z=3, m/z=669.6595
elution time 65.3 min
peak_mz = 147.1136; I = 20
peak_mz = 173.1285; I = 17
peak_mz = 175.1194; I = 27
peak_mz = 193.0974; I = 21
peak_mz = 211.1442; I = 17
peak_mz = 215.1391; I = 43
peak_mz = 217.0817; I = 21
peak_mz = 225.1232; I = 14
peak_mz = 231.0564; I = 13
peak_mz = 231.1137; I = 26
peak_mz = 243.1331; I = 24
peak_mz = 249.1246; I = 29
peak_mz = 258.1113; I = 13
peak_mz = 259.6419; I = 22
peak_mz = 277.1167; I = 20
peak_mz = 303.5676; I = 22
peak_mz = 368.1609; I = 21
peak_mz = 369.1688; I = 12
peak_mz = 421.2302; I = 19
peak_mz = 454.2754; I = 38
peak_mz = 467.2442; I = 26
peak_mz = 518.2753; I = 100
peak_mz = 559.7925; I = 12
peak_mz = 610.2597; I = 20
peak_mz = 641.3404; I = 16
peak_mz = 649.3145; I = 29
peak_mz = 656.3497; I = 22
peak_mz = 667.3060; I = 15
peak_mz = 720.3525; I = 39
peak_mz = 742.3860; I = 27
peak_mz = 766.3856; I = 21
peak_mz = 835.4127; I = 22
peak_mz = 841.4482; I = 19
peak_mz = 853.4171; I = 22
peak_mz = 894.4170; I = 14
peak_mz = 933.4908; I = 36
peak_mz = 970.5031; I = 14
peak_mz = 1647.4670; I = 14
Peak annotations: 175.12 [y1]; 518.28 [y4]; 259.64 [y4++]; 649.31 [y5]; 720.35 [y6]; 243.13 [b2]; 454.28 [y4-CH4SO]; 656.35 [y6-CH4SO]; 225.12 [b2-H2O]; 766.39 [b7-H2O]; 853.42 [b8-H2O]; 215.14 [a2]
Ranked matches:
* ELGFTHVSLSSEAMPM(+15.99)VR: probable, 90%
Calculated monoisotopic mass: 2005.9601 Da | Mass error: -1.7 ppm | Backbone bonds with an ion: 5 of 17 | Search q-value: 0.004 | Organism: Bos taurus | Residues whose order the peaks leave open: E1-L2, G3-E12, P15-V17

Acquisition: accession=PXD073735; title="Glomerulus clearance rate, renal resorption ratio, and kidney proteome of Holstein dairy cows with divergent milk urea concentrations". This one is from Bos taurus. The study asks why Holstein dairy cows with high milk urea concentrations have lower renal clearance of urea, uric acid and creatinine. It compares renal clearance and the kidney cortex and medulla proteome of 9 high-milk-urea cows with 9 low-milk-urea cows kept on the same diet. Sample conditions: strain: German Holstein; material: kidney cortex and medulla; medium: total mixed ration, 15% crude protein. Digestion was done with trypsin. Spectrometer: Q Exactive HF.